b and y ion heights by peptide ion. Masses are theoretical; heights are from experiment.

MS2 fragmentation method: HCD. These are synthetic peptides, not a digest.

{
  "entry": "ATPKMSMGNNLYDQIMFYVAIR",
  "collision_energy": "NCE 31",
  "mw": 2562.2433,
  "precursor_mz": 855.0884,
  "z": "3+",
  "mz": [173.092, 175.119, 288.203, 359.240, 398.240, 458.309, 516.734, 529.280, 573.276, 616.312, 621.372, 747.353, 768.440, 776.350, 804.374, 832.892, 899.481, 908.956, 918.417, 974.476, 1012.565, 1032.460, 1140.623, 1145.544, 1255.650, 1308.608, 1418.714, 1423.634, 1551.693],
  "ab": [1400, 1899, 800, 1700, 100, 1400, 700, 400, 500, 200, 2900, 600, 4500, 300, 200, 300, 10000, 200, 700, 400, 3799, 1700, 2000, 900, 3501, 200, 2500, 200, 200],
  "ann": ["b2", "y1", "y2", "y3", "b4", "y4", "b10^2+", "b5", "b11^2+", "b6", "y5", "b7", "y6", "b14^2+", "b8", "b15^2+", "y7", "y15^2+", "b9", "y16^2+", "y8", "b10", "y9", "b11", "y10", "b12", "y11", "b13", "b14"]
}

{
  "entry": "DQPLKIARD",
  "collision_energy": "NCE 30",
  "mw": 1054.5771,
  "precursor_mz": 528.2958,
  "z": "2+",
  "mz": [244.093, 341.146, 358.227, 361.183, 406.753, 454.230, 461.777, 470.782, 474.267, 602.362, 715.446, 812.499],
  "ab": [4800, 700, 400, 900, 10000, 600, 2100, 1100, 2300, 2100, 1100, 7598],
  "ann": ["b2", "b3", "y6^2+", "y3", "y7^2+", "b4", "b8^2+", "y8^2+", "y4", "y5", "y6", "y7"]
}

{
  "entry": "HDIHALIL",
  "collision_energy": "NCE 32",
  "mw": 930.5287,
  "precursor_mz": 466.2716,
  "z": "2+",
  "mz": [132.102, 245.186, 252.122, 253.093, 287.640, 344.182, 366.177, 400.724, 503.236, 574.273, 687.357, 800.441],
  "ab": [600, 1200, 6299, 700, 10000, 3101, 1000, 300, 2300, 6201, 2700, 200],
  "ann": ["y1", "y2", "b4^2+", "b2", "b5^2+", "b6^2+", "b3", "b7^2+", "b4", "b5", "b6", "b7"]
}

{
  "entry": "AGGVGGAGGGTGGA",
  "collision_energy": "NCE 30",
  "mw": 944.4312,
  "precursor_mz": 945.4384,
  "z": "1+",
  "mz": [204.098, 305.146, 342.177, 362.167, 399.199, 419.188, 527.257, 547.247, 584.279, 641.300, 742.348, 799.369, 856.391],
  "ab": [1000, 2500, 1700, 1700, 2400, 6099, 3601, 10000, 2800, 1700, 2700, 900, 1801],
  "ann": ["y3", "y4", "b5", "y5", "b6", "y6", "b8", "y8", "b9", "b10", "b11", "b12", "b13"]
}

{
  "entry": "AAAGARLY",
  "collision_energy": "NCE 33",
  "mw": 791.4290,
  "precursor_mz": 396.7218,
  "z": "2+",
  "mz": [136.074, 143.081, 182.081, 214.119, 295.165, 325.685, 451.266, 498.278, 522.303, 579.325, 650.362, 721.399],
  "ab": [400, 4500, 300, 200, 200, 100, 300, 100, 1100, 7300, 10000, 1400],
  "ann": ["imm(Y)", "b2", "y1", "b3", "y2", "y6^2+", "y3", "b6", "y4", "y5", "y6", "y7"]
}

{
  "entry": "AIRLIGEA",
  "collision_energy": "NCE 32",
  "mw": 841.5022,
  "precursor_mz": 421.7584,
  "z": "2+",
  "mz": [185.128, 219.098, 276.119, 341.230, 454.314, 567.398, 624.419, 658.388, 753.462, 771.472],
  "ab": [800, 200, 400, 4099, 4299, 5000, 10000, 3799, 7202, 700],
  "ann": ["b2", "y2", "y3", "b3", "b4", "b5", "b6", "y6", "b7", "y7"]
}

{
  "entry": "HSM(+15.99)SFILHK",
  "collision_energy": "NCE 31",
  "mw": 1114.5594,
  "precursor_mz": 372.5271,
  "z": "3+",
  "mz": [147.113, 186.570, 199.132, 225.098, 230.086, 284.172, 372.134, 397.256, 459.166, 510.340, 606.234, 657.408, 719.318, 744.440],
  "ab": [2000, 1300, 400, 5000, 400, 10000, 1899, 5601, 6899, 3501, 1300, 400, 400, 400],
  "ann": ["y1", "b3^2+", "y3^2+", "b2", "b4^2+", "y2", "b3", "y3", "b4", "y4", "b5", "y5", "b6", "y6"]
}

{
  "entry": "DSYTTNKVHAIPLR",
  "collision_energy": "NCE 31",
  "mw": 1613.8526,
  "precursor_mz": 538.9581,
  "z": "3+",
  "mz": [175.119, 203.066, 353.722, 366.130, 385.256, 403.256, 467.177, 467.303, 498.340, 523.749, 524.325, 559.267, 569.377, 574.849, 615.809, 625.372, 706.436, 706.904, 750.420, 805.504, 909.431, 933.599, 1047.642],
  "ab": [1200, 1600, 1600, 400, 3601, 400, 400, 600, 1600, 1000, 1400, 600, 3401, 5200, 100, 10000, 3301, 3401, 300, 1200, 500, 200, 100],
  "ann": ["y1", "b2", "y6^2+", "b3", "y3", "y7^2+", "b4", "y8^2+", "y4", "b9^2+", "y9^2+", "b10^2+", "y5", "y10^2+", "b11^2+", "y11^2+", "y6", "y12^2+", "y13^2+", "y7", "b8", "y8", "y9"]
}

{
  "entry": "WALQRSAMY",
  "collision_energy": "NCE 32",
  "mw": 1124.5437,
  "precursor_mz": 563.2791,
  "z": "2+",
  "mz": [182.081, 258.124, 313.122, 328.187, 371.208, 371.703, 407.222, 472.742, 627.292, 655.367, 742.399, 755.350, 813.437, 868.435, 939.472, 944.477],
  "ab": [8301, 5400, 1801, 100, 600, 200, 1000, 400, 1300, 500, 600, 3701, 3401, 10000, 7002, 2400],
  "ann": ["y1", "b2", "y2", "b5^2+", "b3", "b6^2+", "b7^2+", "b8^2+", "y5", "b5", "b6", "y6", "b7", "y7", "y8", "b8"]
}

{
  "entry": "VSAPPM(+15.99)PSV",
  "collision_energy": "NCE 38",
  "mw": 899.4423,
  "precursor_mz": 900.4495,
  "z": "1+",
  "mz": [187.108, 205.118, 302.171, 355.198, 449.206, 452.250, 546.259, 643.312],
  "ab": [571, 857, 10000, 571, 857, 571, 1714, 6572],
  "ann": ["b2", "y2", "y3", "b4", "y4", "b5", "y5", "y6"]
}

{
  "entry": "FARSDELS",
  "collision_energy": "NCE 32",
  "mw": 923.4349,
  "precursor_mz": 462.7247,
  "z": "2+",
  "mz": [106.050, 219.134, 289.140, 353.661, 375.214, 577.273, 706.315, 777.374, 819.400],
  "ab": [1801, 500, 300, 300, 300, 2900, 10000, 200, 1200],
  "ann": ["y1", "y2", "b5^2+", "b6^2+", "b3", "b5", "b6", "y7", "b7"]
}

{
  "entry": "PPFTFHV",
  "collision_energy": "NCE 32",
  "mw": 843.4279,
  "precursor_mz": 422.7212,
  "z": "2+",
  "mz": [118.086, 195.113, 255.145, 342.181, 364.182, 374.195, 402.214, 443.229, 503.261, 590.297, 650.330, 727.356, 747.382],
  "ab": [800, 500, 10000, 1500, 1100, 5400, 2700, 1801, 3401, 3701, 4900, 1000, 7598],
  "ann": ["y1", "b2", "y2", "b3", "b6^2+", "y6^2+", "y3", "b4", "y4", "b5", "y5", "b6", "y6"]
}

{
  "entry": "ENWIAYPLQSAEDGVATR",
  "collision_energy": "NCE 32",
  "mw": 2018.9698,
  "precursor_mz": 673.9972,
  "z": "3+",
  "mz": [175.119, 244.093, 252.150, 347.204, 430.172, 446.272, 503.294, 517.249, 543.256, 614.293, 618.321, 622.318, 703.849, 747.363, 777.357, 818.400, 874.409, 905.432, 987.493, 1033.491, 1146.575, 1243.628],
  "ab": [1899, 3899, 500, 1500, 3799, 800, 4800, 700, 1300, 2700, 4600, 4500, 2500, 5498, 2800, 3401, 800, 10000, 400, 4399, 1500, 1600],
  "ann": ["y1", "b2", "y5^2+", "y3", "b3", "y4", "y5", "y10^2+", "b4", "b5", "y6", "y12^2+", "y13^2+", "y7", "b6", "y8", "b7", "y9", "b8", "y10", "y11", "y12"]
}

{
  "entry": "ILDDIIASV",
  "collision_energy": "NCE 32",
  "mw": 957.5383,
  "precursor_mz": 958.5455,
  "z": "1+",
  "mz": [205.118, 227.175, 276.155, 342.202, 457.229, 570.313, 683.397, 754.435, 841.467],
  "ab": [300, 2100, 200, 1899, 10000, 3301, 300, 200, 300],
  "ann": ["y2", "b2", "y3", "b3", "b4", "b5", "b6", "b7", "b8"]
}